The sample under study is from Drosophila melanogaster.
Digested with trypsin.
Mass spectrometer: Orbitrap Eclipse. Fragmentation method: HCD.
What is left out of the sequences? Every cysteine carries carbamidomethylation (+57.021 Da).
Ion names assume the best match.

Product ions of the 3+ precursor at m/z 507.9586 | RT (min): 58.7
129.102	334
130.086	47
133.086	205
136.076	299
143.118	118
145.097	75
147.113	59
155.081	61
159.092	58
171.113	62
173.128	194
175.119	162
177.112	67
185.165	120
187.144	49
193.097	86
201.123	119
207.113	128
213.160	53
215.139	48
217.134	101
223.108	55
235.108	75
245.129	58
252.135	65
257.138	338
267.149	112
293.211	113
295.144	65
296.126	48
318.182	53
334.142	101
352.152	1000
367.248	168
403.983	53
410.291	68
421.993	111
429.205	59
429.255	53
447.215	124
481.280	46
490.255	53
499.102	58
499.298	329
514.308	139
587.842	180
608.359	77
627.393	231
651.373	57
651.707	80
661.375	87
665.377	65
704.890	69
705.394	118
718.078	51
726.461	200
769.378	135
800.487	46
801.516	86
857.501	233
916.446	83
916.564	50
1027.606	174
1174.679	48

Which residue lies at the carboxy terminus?
Arginine (R)

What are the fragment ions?
499.298 y4; 857.501 y7; 627.393 y5; 726.461 y6; 173.128 a2; 587.842 y10++; 1027.606 y9; 175.119 y1; 514.308 y9++; 201.123 b2; 705.394 y12++ isotope; 661.375 y11++; 704.890 y12++; 318.182 internal FGL; 429.255 y7++; 1174.679 y10

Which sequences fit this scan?
LSFFGLMVKPVQR (confidence 0.99)

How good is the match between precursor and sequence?
Using the theoretical m/z of 507.9585, one obtains an error of +0.2 ppm.

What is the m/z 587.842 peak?
Ion y10++ is the peak at m/z 587.842: the last 10 residues (FGLMVKPVQR), charge 2+.